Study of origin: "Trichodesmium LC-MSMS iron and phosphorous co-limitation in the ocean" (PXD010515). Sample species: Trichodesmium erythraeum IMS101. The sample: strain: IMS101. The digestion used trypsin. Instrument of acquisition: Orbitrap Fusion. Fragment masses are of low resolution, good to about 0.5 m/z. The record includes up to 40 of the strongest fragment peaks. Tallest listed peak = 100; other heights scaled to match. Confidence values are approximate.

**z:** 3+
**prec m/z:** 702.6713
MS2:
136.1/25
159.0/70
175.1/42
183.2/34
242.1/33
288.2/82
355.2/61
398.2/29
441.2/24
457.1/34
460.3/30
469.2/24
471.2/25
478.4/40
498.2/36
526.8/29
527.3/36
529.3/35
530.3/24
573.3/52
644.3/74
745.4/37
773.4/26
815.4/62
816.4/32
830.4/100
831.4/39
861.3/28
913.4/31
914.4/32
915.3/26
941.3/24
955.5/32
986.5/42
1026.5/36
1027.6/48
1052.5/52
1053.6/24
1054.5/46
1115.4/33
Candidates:
  VDEMMATNVEGVWAIGDIR (99%)
Modified residues: none
Formula: C90H144N24O30S2
Calculated monoisotopic mass: 2104.9922 Da
Share of listed intensity explained: 38%
Bonds covered: 8 of 18
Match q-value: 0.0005
Protein: Thioredoxin-disulfide reductase (Tery_1699, Q114W0)
Protein positions: 262-280
Precursor neutral mass: 2104.992 Da
Order not fixed by the main ion series: V1-V9, G11-V12, G16-D17
Peaks accounted for:
175.1 y1 +R
288.2 y2 +I
460.3 y4 +GD
573.3 y5 +I
644.3 y6 +A
830.4 y7 +W
986.5 y9 +GV
1115.4 y10 +E
457.1 b4-H2O
159.0 imm(W)
831.4 y7 13C